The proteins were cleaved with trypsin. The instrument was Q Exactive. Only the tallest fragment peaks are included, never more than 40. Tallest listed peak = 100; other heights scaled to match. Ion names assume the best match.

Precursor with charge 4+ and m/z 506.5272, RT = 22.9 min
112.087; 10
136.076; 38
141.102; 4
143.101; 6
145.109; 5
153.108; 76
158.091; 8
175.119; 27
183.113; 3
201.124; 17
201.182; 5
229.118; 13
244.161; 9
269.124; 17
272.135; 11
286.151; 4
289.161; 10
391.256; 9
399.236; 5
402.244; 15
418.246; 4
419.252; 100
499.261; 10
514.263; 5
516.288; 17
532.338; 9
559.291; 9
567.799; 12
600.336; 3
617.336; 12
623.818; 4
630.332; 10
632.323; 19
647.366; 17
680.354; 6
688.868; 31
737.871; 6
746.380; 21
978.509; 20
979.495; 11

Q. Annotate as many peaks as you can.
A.
| m/z | ion |
|---|---|
| 175.119 | y1 +R |
| 289.161 | y2 +N |
| 402.244 | y3 +L |
| 516.288 | y4 +N |
| 617.336 | y5 +T |
| 978.509 | y8 +PTY |
| 567.799 | y9 2+ +R |
| 632.323 | y10 2+ +E |
| 688.868 | y11 2+ +I |
| 746.380 | y12 2+ +D |
| 419.252 | b1 +[iTRAQ8plex]-N |
| 532.338 | b2 +L |
| 647.366 | b3 +D |
| 158.091 | y1-NH3 |
| 272.135 | y2-NH3 |
| 499.261 | y4-NH3 |
| 559.291 | y9-NH3 2+ |
| 623.818 | y10-NH3 2+ |
| 680.354 | y11-NH3 2+ |
| 737.871 | y12-NH3 2+ |
| 630.332 | b3-NH3 |
| 391.256 | a1 |
| 201.124 | LD-CO internal |
| 229.118 | LD internal |
| 286.151 | ER internal |
| 399.236 | IER internal |
| 514.263 | DIER internal |
| 112.087 | imm. R-NH3 |
| 136.076 | imm. Y |

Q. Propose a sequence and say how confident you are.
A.
#1 [iTRAQ8plex]-NLDIERPTYTNLNR - 0.99